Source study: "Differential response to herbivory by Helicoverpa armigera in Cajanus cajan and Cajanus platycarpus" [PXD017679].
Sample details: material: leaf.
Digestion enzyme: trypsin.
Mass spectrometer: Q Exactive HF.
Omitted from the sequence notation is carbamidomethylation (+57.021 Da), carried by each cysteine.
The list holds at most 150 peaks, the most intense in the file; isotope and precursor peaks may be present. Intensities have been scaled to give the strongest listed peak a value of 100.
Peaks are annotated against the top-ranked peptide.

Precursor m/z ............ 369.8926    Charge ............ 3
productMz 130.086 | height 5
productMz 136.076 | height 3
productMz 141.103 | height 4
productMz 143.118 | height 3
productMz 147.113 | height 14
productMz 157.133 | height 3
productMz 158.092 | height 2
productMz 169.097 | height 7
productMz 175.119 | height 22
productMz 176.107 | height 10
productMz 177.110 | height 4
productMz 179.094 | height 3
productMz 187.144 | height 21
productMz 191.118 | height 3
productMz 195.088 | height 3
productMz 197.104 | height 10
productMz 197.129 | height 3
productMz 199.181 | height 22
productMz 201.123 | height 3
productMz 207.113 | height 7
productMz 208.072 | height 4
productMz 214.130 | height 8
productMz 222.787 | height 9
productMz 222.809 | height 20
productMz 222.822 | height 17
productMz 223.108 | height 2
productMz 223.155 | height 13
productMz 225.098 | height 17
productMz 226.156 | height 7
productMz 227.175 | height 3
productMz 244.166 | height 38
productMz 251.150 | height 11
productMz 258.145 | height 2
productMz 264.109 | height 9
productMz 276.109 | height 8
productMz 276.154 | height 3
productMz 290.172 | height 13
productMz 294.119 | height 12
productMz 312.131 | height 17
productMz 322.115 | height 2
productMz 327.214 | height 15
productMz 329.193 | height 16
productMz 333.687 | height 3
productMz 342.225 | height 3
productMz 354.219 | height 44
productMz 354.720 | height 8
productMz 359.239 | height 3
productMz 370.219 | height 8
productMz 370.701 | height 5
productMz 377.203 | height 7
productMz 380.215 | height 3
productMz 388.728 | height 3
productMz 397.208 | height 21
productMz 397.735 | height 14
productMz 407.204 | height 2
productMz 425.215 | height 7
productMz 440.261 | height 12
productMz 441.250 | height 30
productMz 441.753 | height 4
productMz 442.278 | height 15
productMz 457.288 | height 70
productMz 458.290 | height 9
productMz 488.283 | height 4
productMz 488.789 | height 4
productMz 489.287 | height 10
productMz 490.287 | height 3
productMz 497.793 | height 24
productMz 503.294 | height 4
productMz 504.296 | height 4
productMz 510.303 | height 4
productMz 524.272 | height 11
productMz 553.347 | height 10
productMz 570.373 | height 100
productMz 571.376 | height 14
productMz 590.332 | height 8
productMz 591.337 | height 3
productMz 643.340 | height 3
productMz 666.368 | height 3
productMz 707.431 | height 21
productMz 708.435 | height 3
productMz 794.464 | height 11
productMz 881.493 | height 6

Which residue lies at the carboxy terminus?
K, that is, lysine.

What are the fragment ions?
y1-17 130.086
y1 147.113
SH-28 internal 197.104
a2 199.181
LS internal 201.123
GR internal 214.130
HL-28 internal 223.155
SH internal 225.098
y2-18 226.156
b2 227.175
y2 244.166
HL internal 251.150
SSH-18 internal 294.119
SSH internal 312.131
LGR internal 327.214
y6^2 354.219
y6^2 M+1 354.720
y7-18^2 388.728
y7^2 397.735
LSSH internal 425.215
y4-17 440.261
y8^2 441.250
y8^2 M+1 441.753
y4 457.288
y4 M+1 458.290
y9-18^2 488.789
y9^2 497.793
y5-17 553.347
y5 570.373
y5 M+1 571.376
y6 707.431
y6 M+1 708.435
y7 794.464
y8 881.493

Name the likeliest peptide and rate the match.
  ILSSHLGRPK, 99%

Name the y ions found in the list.
y1, y2, y4, y5, y6, y7, y8 and y9.